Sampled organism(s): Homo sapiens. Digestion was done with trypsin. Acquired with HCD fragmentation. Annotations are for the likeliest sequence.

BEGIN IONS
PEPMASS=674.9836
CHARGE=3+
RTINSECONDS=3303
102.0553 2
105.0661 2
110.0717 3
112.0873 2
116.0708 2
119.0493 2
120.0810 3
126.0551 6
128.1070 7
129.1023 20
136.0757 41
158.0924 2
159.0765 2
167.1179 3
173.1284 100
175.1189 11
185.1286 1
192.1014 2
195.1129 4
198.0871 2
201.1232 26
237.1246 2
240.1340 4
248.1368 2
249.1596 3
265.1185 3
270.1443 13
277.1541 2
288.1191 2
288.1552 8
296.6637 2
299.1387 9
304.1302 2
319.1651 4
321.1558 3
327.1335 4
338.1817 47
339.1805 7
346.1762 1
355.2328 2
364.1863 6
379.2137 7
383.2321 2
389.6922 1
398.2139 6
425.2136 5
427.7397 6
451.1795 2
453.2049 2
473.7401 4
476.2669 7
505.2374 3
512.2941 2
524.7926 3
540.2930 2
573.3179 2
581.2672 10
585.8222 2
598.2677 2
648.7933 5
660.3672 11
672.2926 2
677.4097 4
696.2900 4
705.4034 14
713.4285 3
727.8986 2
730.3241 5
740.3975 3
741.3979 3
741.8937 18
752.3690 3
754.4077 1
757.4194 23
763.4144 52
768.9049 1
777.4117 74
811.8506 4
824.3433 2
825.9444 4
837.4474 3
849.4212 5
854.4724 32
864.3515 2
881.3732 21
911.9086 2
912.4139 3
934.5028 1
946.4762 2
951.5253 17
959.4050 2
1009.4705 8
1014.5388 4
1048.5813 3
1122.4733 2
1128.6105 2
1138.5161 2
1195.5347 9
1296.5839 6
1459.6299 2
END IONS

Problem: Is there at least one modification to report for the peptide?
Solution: Yes. Modification entry: deamidation on N13.

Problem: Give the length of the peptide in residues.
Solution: Its length is 17 residues.

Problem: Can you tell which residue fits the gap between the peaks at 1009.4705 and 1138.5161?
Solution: It works out to 129.0456, which fits glutamate (E) (residue mass 129.0426).

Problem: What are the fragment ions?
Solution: Imm-E (102.0553), Imm-R-NH3 (112.0873), Imm-Y (136.0757), y1-NH3 (158.0924), internal-TG (159.0765), a2 (173.1284), y1 (175.1189), b2 (201.1232), internal-YT-CO (237.1246), internal-LY-CO (249.1596), internal-YT (265.1185), b3-H2O (270.1443), internal-LY (277.1541), internal-TGE (288.1191), b3 (288.1552), internal-YY-CO (299.1387), y2-NH3 (321.1558), internal-YY (327.1335), y2 (338.1817), internal-SLY-H2O (346.1762), internal-SLY (364.1863), b4-H2O (383.2321), internal-YTGE (451.1795), y3 (453.2049), y8(2+) (505.2374), y4 (581.2672), y10(2+) (598.2677), y11(2+) (648.7933), y5 (696.2900), y12(2+) (730.3241), y13(2+) (811.8506), y6 (824.3433), y7-NH3 (864.3515), y7 (881.3732), y15(2+) (911.9086), y15(2+)+i (912.4139), y8 (1009.4705), y9 (1138.5161), y10 (1195.5347), y11 (1296.5839), y12 (1459.6299)

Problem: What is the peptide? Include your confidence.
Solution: SISLYYTGEKGQN[Deamidated]QDYR (very likely, 95%)
Looks chimeric with: SGPRPPLPPDRPSAGAPPPPPPSTSIR, 4+, precursor 675.37. Ions: b4 (398.2139), y6 (660.3672), b7 (705.4034), y7 (757.4194), y8 (854.4724), y9 (951.5253), b10 (1014.5388), y10 (1048.5813)